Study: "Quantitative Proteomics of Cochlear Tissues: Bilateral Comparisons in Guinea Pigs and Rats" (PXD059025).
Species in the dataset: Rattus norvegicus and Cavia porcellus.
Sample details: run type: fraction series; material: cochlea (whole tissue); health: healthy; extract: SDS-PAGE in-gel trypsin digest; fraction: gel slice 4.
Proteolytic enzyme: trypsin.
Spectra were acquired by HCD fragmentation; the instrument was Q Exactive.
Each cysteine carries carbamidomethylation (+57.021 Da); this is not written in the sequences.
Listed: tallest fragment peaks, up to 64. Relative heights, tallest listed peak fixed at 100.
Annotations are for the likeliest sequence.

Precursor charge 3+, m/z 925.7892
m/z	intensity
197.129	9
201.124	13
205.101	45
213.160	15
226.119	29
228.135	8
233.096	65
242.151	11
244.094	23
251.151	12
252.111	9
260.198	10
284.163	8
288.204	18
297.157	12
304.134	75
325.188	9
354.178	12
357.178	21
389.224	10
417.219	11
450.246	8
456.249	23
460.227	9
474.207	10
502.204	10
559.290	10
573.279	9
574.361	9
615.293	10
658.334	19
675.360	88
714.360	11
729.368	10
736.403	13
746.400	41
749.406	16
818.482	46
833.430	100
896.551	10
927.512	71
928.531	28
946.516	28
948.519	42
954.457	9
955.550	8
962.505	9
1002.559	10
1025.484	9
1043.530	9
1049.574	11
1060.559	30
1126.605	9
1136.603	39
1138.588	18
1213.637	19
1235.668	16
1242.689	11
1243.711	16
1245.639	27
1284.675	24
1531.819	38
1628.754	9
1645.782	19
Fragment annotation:
y3+: 450.246
y5+: 675.360
y6+: 746.400
y7+: 833.430
y8+: 946.516
y9+: 1060.559
y11+: 1245.639
y15+: 1645.782
b2+: 233.096
b3+: 304.134
b4+: 417.219
y5-NH3+: 658.334
y6-NH3+: 729.368
y9-NH3+: 1043.530
y15-NH3+: 1628.754
a2+: 205.101
a4+: 389.224
int(LS): 201.124
int(IV): 213.160
int(PQ): 226.119
int(NL): 228.135
int(HL): 251.151
int(NH): 252.111
int(APQ): 297.157
int(PQQ): 354.178
int(SYNH): 502.204
Putative IDs:
* TMAIVSYNHLGNNDGQNLSAPQQFR: 0.90
Chemical formula: C118H183N37O39S | Calculated monoisotopic mass: 2774.3195 Da | Mass error: +9.5 ppm | Cleavages seen: 11 of 24 | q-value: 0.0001 | Precursor neutral mass: 2774.346 Da